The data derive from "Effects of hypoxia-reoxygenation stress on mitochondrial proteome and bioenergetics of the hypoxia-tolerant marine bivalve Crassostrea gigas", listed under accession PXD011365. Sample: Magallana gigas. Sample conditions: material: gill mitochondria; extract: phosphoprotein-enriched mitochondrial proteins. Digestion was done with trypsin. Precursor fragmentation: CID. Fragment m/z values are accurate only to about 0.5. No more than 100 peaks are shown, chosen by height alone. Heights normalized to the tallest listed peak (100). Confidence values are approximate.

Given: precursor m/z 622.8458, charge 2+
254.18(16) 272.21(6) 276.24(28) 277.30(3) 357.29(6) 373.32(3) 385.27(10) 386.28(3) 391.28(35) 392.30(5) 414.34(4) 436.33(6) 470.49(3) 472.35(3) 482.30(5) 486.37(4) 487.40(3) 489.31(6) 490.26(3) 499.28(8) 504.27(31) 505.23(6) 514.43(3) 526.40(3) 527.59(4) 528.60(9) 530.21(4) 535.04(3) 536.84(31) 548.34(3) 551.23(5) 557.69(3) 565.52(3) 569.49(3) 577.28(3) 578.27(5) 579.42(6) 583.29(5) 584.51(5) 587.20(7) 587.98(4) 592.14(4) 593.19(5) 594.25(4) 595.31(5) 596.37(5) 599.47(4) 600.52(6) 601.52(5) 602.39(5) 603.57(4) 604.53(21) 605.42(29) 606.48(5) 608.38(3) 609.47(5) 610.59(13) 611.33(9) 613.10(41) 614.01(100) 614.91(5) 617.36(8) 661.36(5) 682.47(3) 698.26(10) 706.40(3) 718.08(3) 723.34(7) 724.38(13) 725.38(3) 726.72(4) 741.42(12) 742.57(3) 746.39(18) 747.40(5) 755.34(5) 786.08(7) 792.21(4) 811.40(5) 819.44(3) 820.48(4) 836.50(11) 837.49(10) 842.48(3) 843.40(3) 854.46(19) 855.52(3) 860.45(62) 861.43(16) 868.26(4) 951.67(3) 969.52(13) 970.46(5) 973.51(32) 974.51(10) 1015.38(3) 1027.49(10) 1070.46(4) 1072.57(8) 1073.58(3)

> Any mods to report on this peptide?
No, there is none to report.

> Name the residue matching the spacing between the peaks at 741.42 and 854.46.
The peaks are 113.04 apart, matching leucine or isoleucine (L/I) with residue mass 113.08.

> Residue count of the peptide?
A total of 11 residues.

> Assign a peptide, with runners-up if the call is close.
ATVINELLDTR
Chance of being right: 99%
Lower-ranked matches: none

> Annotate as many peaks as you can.
- 254.18: b3-H2O
- 272.21: b3
- 276.24: y2
- 357.29: a4
- 385.27: b4
- 386.28: b4 isotope
- 391.28: y3
- 392.30: y3 isotope
- 482.30: b5-NH3
- 499.28: b5
- 504.27: y4
- 505.23: y4 isotope
- 536.84: y9++
- 611.33: b6-NH3
- 614.01: p-H2O++
- 617.36: y5
- 724.38: b7-NH3
- 725.38: b7-NH3 isotope
- 741.42: b7
- 742.57: b7 isotope
- 746.39: y6
- 747.40: y6 isotope
- 836.50: b8-H2O
- 842.48: y7-H2O
- 843.40: y7-NH3
- 854.46: b8
- 855.52: b8 isotope
- 860.45: y7
- 861.43: y7 isotope
- 969.52: b9
- 970.46: b9 isotope
- 973.51: y8
- 974.51: y8 isotope
- 1072.57: y9
- 1073.58: y9 isotope

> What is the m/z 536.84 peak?
m/z: 536.84 | Ion: y9++ | Description: the last 9 residues (VINELLDTR), charge 2+